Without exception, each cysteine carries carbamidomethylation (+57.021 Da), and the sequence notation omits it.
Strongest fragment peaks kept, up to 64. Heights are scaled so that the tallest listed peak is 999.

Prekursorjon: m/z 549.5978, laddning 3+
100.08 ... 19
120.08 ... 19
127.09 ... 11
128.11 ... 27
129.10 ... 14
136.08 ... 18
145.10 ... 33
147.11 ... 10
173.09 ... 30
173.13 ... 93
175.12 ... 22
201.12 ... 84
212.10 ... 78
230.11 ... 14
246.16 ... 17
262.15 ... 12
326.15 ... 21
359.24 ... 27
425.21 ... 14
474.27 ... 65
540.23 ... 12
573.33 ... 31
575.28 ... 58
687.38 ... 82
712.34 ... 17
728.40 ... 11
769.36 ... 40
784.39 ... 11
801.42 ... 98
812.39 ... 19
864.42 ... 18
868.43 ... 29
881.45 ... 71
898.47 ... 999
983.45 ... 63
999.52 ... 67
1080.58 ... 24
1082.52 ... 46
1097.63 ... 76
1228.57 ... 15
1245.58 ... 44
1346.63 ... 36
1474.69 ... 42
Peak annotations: {"y1": 175.12, "y2": 262.15, "y5": 575.28, "y6": 712.34, "y7": 769.36, "y8": 868.43, "y9": 983.45, "y10": 1082.52, "y11": 1245.58, "y12": 1346.63, "y14": 1474.69, "b2": 173.09, "b3": 230.11, "b3-H2O": 212.10, "a2": 145.10, "Y immonium": 136.08}
Peptide call: ATGATYVDVGHPSESR
Conf.: probable, 90%
Other candidates: -
Error: +1.2 ppm
Matched intensity: 23%
Order taken from the database: A1-T2, P12-E14

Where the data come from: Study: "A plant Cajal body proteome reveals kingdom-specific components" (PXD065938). In terms of species, the sample is from Nicotiana benthamiana. Sample conditions: material: leaf nuclear fractions and isolated Cajal bodies; extract: fluorescence-activated sorted nuclei and particles, crosslink reversed; method: label-free, Orbitrap Exploris 480, top20 HCD; pooled peak list. Enzyme used for proteolysis: trypsin. Peaks come from MaxQuant's processed lists, in which most multiply charged fragments are given as 1+.